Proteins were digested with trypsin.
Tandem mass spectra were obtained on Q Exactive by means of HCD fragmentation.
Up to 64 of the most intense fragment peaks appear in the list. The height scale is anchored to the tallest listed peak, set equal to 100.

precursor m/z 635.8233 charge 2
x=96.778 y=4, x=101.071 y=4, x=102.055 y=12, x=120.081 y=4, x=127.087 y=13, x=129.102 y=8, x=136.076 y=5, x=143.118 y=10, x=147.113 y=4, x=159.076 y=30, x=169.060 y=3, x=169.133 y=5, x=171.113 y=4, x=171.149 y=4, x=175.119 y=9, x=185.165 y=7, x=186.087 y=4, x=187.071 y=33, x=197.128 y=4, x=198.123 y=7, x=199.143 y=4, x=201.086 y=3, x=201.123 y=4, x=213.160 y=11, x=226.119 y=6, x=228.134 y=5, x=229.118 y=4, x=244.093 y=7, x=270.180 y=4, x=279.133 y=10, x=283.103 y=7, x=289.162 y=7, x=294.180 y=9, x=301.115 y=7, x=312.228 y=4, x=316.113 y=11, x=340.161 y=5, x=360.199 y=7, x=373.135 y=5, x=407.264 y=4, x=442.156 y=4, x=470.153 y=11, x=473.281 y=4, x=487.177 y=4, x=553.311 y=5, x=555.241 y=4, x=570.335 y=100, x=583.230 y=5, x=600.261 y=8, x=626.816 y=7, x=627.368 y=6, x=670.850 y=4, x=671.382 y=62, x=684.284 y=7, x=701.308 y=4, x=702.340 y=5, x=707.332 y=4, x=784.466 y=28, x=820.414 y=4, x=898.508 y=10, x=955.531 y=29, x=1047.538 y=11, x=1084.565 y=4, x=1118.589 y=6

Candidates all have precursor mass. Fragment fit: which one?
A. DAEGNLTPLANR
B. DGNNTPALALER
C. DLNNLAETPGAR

Candidate A.

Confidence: very high, 99%
What each peak is: y5+ (570.335), y6+ (671.382), b2+ (187.071), a2+ (159.076), y9+ (955.531), y7+ (784.466), imm(E) (102.055), b3+ (316.113), b5-NH3+ (470.153), y8+ (898.508), y1+ (175.119), b6+ (600.261), y3+ (360.199), y2+ (289.162), b7-NH3+ (684.284), parent-H2O++ (626.816), int EGN (301.115), int EGN-H2O (283.103), b6-NH3+ (583.230), b4+ (373.135), int NL (228.134), y5-NH3+ (553.311), b7+ (701.308), int AN (186.087), b5+ (487.177), y10+ (1084.565), y4+ (473.281), b2-H2O+ (169.060), int AE (201.086)